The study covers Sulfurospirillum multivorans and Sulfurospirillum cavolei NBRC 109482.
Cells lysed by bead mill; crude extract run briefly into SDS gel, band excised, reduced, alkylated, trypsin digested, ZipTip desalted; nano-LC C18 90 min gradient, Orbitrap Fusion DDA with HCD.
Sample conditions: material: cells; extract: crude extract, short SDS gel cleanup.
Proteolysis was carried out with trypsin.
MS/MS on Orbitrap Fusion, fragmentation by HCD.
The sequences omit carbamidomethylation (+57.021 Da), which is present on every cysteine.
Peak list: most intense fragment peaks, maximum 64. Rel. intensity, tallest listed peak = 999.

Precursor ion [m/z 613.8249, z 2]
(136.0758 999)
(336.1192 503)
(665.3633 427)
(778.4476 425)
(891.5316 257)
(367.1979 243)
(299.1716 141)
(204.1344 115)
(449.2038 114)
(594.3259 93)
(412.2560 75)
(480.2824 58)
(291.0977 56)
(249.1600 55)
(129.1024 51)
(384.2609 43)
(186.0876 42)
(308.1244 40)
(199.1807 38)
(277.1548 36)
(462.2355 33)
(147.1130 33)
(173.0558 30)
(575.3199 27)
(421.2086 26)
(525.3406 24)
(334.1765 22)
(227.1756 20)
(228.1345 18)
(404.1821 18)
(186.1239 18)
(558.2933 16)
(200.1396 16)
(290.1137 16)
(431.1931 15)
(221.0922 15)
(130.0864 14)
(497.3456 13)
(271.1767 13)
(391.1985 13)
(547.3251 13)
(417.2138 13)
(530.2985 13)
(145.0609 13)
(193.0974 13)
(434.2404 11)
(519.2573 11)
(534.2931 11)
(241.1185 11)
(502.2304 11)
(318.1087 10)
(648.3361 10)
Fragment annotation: 147.1130 (y1), 204.1344 (y2), 367.1979 (y3), 480.2824 (y4), 594.3259 (y5), 665.3633 (y6), 778.4476 (y7), 891.5316 (y8), 173.0558 (b2), 336.1192 (b3), 449.2038 (b4), 129.1024 (y1-H2O), 130.0864 (y1-NH3), 186.1239 (y2-H2O), 648.3361 (y6-NH3), 318.1087 (b3-H2O), 431.1931 (b4-H2O), 145.0609 (a2), 308.1244 (a3), 421.2086 (a4), 186.0876 (int(AN)), 193.0974 (int(GY-CO)), 199.1807 (int(LI-CO)), 200.1396 (int(NI-CO)), 221.0922 (int(GY)), 227.1756 (int(LI)), 228.1345 (int(NI)), 249.1600 (int(YL-CO)), 277.1548 (int(YL)), 299.1716 (int(IAN)), 334.1765 (int(GYL)), 391.1985 (int(NIY)), 412.2560 (int(LIAN)), 462.2355 (int(ANIY)), 136.0758 (imm(Y))
Hits:
1. DGYLIANIYGK (0.99)
Modifications: none
Formula: C57H87N13O17
Intensity explained: 93%
Bond coverage: 9 of 10
Observed mass: 1225.635 Da
Order not fixed by the main ion series: D1-G2